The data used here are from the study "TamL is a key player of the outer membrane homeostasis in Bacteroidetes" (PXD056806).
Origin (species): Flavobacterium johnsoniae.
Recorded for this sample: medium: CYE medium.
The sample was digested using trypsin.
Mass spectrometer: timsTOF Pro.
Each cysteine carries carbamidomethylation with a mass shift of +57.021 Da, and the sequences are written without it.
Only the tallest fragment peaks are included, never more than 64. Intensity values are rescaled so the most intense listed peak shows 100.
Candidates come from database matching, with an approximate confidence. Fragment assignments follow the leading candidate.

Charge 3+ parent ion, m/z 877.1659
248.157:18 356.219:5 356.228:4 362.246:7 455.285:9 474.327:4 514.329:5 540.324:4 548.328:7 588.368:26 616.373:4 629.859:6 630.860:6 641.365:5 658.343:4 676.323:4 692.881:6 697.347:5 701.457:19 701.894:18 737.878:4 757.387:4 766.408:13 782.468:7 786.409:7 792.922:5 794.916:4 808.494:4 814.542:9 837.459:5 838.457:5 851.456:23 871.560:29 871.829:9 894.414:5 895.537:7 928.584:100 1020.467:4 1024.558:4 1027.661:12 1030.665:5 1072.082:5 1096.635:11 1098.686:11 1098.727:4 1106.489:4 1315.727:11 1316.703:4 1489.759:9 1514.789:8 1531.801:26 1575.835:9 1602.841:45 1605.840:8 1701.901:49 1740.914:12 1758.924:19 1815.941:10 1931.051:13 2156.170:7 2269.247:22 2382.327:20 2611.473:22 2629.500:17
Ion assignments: 248.157 [y2]; 474.327 [y4]; 588.368 [y5]; 701.457 [y6]; 814.542 [y7]; 871.560 [y8]; 928.584 [y9]; 1027.661 [y10]; 514.329 [y10++]; 1098.686 [y11]; 356.219 [b3]; 455.285 [b4]; 808.494 [b8]; 895.537 [b9]; 548.328 [b11++]; 629.859 [b12++]; 1315.727 [b13]; 701.894 [b14++]; 1531.801 [b15]; 766.408 [b15++]; 1602.841 [b16]; 1701.901 [b17]; 851.456 [b17++]; 1758.924 [b18]; 1815.941 [b19]; 2156.170 [b22]; 2269.247 [b23]; 2382.327 [b24]; 692.881 [b14-H2O++]; 1514.789 [b15-NH3]; 757.387 [b15-H2O++]; 792.922 [b16-H2O++]; 1740.914 [b18-H2O]; 2629.500 [p]
Best match: IEIVKGPASSLYGSEAVGGLINIITK
Estimated probability: 99%
Error: +0.8 ppm
Share of listed intensity explained: 76%
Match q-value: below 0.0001
Precursor neutral mass: 2628.476 Da